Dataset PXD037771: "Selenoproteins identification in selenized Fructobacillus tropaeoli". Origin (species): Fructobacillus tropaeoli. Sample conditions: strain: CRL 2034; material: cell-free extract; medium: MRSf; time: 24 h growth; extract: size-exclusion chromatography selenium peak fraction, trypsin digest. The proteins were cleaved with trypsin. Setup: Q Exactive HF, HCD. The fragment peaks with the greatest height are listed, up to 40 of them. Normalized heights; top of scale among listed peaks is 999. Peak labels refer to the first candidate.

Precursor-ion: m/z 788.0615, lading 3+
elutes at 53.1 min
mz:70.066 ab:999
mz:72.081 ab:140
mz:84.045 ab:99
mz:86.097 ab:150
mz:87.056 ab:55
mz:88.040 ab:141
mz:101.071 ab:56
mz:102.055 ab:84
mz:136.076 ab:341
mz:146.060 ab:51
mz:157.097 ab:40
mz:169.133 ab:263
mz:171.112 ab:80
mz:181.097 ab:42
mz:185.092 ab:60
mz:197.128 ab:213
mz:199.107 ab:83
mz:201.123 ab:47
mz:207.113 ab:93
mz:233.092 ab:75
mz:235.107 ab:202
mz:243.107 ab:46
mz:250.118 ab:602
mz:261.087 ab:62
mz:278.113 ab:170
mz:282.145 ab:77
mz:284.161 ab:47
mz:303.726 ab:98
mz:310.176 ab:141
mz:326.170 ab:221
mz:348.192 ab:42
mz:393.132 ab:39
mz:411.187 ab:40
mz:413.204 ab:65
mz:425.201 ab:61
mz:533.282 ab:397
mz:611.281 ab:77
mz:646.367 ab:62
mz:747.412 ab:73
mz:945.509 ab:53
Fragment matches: 533.28 (y4) | 646.37 (y5 +L) | 747.41 (y6 +T) | 945.51 (y8 +PT) | 235.11 (b2 +YA) | 348.19 (b3 +L) | 207.11 (a2) | 157.10 (internal SP-CO) | 169.13 (internal PV-CO) | 171.11 (internal PT-CO) | 181.10 (internal PT-H2O) | 185.09 (internal SP) | 197.13 (internal PV) | 199.11 (internal PT) | 201.12 (internal LS) | 243.11 (internal NQ) | 284.16 (internal SPV) | 326.17 (internal PVE) | 413.20 (internal SPVE) | 70.07 (immonium P) | 72.08 (immonium V) | 84.05 (immonium E-H2O) | 86.10 (immonium L/I) | 87.06 (immonium N) | 101.07 (immonium Q) | 102.06 (immonium E) | 136.08 (immonium Y)
Candidate: YALSENQAQSPVEPTTLPNFR (0.90)
Monoisotopic mass: 2361.1601 Da
Error: +1.1 ppm
Share of listed intensity explained: 71%
Backbone bonds with an ion: 6 of 20
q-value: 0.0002
Protein match: Broad specificity phosphatase PhoE (PhoE) (FTRO_0060940, A0A3F3H0P5)